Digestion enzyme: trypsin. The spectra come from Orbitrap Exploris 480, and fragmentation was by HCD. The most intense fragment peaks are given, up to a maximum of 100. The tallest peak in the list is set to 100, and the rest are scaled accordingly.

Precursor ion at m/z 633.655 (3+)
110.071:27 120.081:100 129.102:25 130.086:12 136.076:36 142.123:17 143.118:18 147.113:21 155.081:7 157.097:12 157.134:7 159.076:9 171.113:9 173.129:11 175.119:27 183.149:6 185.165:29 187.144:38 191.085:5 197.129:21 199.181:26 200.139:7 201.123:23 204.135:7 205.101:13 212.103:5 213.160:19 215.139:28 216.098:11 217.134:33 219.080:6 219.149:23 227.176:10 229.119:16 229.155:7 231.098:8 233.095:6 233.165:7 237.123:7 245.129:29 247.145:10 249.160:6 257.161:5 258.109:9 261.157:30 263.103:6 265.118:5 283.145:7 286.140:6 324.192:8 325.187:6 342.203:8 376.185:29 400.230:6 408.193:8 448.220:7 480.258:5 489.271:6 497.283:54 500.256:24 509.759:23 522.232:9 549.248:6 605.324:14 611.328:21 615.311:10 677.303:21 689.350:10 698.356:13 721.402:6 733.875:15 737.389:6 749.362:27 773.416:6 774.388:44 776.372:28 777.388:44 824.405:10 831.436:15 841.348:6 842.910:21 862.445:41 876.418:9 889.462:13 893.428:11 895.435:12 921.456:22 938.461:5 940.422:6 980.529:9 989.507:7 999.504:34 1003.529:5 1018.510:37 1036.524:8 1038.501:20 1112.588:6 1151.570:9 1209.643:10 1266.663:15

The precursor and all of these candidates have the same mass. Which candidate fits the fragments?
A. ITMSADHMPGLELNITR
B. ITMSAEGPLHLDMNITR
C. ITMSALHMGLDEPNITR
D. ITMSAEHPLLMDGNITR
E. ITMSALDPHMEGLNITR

Answer: B

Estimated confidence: 99%
Identified fragments: 777.388 y14 2+; 862.445 y7; 187.144 a2; 999.504 y8; 215.139 b2; 175.119 y1; 749.362 y6; 110.071 imm. H; 500.256 y8 2+; 842.910 y15 2+; 197.129 b2-H2O; 733.875 y13 2+; 1266.663 y11; 605.324 y10 2+; 698.356 y12 2+; 893.428 y16 2+; 1209.643 y10; 689.350 y12-H2O 2+; 258.109 int. AEG; 1112.588 y9